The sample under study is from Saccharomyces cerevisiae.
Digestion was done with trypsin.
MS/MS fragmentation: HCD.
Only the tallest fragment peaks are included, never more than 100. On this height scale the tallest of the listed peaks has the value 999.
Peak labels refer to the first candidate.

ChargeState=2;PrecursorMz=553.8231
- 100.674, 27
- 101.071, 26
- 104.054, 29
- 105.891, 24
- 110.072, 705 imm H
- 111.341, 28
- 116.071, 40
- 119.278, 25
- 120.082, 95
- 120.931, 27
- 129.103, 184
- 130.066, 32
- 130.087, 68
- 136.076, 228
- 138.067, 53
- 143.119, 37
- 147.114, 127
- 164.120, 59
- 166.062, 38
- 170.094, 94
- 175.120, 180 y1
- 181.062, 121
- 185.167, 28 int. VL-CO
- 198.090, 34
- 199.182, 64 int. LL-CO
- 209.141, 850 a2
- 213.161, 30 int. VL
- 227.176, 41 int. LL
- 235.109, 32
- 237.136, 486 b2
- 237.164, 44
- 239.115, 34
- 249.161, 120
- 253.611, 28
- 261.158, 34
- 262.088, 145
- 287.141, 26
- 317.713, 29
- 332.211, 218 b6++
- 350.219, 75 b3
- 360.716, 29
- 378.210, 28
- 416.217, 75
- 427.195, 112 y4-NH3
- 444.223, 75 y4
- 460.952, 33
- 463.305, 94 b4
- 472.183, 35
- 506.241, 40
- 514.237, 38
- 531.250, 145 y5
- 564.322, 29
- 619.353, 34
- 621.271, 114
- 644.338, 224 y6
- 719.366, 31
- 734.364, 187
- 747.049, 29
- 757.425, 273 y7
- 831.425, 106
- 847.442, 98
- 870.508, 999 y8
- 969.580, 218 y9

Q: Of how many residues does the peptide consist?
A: 10 residues long.

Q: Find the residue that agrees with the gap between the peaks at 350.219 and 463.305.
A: It works out to 113.086, which fits leucine or isoleucine (L/I) (residue mass 113.084).

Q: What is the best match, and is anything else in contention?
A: HVLLLSPGDR
Match confidence: almost certain
Other contenders: none close

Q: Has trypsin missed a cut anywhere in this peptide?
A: Missed cleavages: none.

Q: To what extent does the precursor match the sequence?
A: The error is +6.5 ppm relative to the theoretical m/z of 553.8195.

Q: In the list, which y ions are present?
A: y1, y4, y5, y6, y7, y8 and y9.